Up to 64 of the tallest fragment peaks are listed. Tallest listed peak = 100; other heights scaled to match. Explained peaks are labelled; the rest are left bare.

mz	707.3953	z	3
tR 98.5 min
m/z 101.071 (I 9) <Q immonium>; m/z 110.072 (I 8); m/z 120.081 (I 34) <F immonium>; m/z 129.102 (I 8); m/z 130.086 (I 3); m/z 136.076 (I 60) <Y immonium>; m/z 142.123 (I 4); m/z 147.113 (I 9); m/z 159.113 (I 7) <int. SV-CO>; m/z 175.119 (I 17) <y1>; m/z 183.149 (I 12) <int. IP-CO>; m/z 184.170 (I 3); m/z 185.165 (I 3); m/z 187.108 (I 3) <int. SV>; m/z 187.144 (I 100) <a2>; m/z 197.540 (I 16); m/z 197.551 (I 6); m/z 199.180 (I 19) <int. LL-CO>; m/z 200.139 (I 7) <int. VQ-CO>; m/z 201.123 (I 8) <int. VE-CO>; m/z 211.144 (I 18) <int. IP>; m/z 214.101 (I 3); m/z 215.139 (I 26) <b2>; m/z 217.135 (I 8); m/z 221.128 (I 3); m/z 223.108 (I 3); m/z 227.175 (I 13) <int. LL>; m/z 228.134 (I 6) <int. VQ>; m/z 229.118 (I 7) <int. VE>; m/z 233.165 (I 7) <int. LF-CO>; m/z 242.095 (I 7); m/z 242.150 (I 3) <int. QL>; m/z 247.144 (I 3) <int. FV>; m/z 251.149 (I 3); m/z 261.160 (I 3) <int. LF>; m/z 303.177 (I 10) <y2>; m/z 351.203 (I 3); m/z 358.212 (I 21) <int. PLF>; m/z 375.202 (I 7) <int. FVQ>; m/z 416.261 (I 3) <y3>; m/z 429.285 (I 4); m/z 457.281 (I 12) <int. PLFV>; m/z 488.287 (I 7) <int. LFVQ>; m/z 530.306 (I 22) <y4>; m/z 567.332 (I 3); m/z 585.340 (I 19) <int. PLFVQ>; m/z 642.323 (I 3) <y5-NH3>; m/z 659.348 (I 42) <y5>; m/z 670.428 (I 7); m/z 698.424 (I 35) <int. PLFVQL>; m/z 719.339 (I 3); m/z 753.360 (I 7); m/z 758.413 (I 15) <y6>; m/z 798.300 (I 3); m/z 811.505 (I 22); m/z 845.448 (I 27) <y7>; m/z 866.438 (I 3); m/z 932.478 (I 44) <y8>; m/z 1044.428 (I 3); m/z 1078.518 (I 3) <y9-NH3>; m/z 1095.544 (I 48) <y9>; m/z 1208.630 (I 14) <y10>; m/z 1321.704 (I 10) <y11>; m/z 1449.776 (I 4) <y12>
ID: TIPLFVQLLYSSVENIQR, probability 99%
Mods: none; Theoretical neutral mass: 2119.1677 Da; Precursor error: -1.7 ppm; Matched intensity: 83%; Bonds covered: 13 of 17; Observed mass: 2119.164 Da

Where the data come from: The sample is from Homo sapiens. Conditions of this sample: material: saliva; clinical group: healthy; fraction: 5. Fragmented by HCD.